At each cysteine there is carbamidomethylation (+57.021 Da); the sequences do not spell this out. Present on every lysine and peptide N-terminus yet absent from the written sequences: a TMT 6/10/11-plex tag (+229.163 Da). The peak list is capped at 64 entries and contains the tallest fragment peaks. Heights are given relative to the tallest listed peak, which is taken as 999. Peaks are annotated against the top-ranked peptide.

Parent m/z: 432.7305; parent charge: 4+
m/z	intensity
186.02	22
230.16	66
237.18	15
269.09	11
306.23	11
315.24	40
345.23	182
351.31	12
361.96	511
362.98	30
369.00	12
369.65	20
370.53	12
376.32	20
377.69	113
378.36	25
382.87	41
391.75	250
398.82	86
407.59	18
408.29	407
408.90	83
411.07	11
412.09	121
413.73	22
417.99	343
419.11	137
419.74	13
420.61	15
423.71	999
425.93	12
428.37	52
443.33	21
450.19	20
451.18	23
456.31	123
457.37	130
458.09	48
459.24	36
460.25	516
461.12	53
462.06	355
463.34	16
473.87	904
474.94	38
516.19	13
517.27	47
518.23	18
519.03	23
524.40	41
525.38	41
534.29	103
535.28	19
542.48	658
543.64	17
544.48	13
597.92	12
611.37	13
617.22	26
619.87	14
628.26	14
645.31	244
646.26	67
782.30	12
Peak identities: 376.32 [y1 +K]; 315.24 [y3++ +RP]; 408.29 [y4++ +W]; 473.87 [y5++ +M]; 542.48 [y6++ +H]; 361.96 [y6+++]; 423.71 [y8+++ +GQ]; 462.06 [y9+++ +D]; 345.23 [b1 +D]; 460.25 [b2 +D]; 517.27 [b3 +G]; 645.31 [b4 +Q]; 391.75 [b5++ +H]; 457.37 [b6++ +M]; 456.31 [y2-NH3 or y9-H2O+++]; 428.37 [precursor-H2O++++]; 461.12 [b2 13C]; 518.23 [b3 13C]; 646.26 [b4 13C]
Top candidate: DDGQHMWRPK (99%)
Mods: only the fixed ones
Molecular formula: C70[13C]8H120N20[15N]2O20S
Calculated monoisotopic mass: 1726.8979 Da
Intensity explained: 75%
Bonds covered: 8 of 9
Protein: Diacylglycerol kinase alpha (DGKA, P23743)
Organism: Homo sapiens
Residues the ladder does not order: R8-P9

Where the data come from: The sample was taken from Homo sapiens. The digesting enzyme was trypsin. Peptides were fragmented with CID and the spectra were recorded on Orbitrap Fusion Lumos. Low-resolution MS/MS; allow 0.5 m/z on fragment masses.